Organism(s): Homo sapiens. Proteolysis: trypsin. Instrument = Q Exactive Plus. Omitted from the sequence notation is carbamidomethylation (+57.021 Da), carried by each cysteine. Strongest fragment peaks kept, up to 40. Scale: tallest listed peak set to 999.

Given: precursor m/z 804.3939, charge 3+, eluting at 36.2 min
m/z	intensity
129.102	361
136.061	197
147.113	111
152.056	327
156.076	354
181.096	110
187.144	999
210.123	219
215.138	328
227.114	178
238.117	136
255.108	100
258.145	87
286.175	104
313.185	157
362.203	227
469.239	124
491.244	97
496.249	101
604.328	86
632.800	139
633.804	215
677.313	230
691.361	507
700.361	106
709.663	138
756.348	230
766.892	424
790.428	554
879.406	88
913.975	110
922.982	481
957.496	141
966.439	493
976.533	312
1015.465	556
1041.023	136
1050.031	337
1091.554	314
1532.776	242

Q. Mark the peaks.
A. 129.102 y1-H2O, 147.113 y1, 187.144 a2, 215.138 b2, 258.145 y2-NH3, 286.175 b3, 313.185 internal-PSK, 362.203 y3, 469.239 b5-H3PO4, 491.244 y4, 604.328 y5, 691.361 y6, 766.892 y14(2+), 790.428 y7, 913.975 y17-H2O(2+), 922.982 y17(2+), 957.496 y18-H3PO4(2+), 976.533 y9, 1050.031 y20-H3PO4(2+), 1091.554 y10, 1532.776 y14

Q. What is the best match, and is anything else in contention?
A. TIANS(+79.97)PSKPSEKDSVVSLESQK
Match confidence: 98%

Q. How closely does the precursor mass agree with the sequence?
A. Taking 804.3949 as the calculated m/z, the error equals -1.2 ppm.

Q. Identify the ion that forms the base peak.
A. The peak at m/z 187.144 belongs to a2, i.e. the first 2 residues (TI), charge 1+, minus CO.

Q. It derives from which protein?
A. Serum response factor-binding protein 1 (SRFBP1, Q8NEF9), residues 199 to 220.

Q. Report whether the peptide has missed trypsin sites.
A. The missed-cleavage count is 1, with no cut after K12.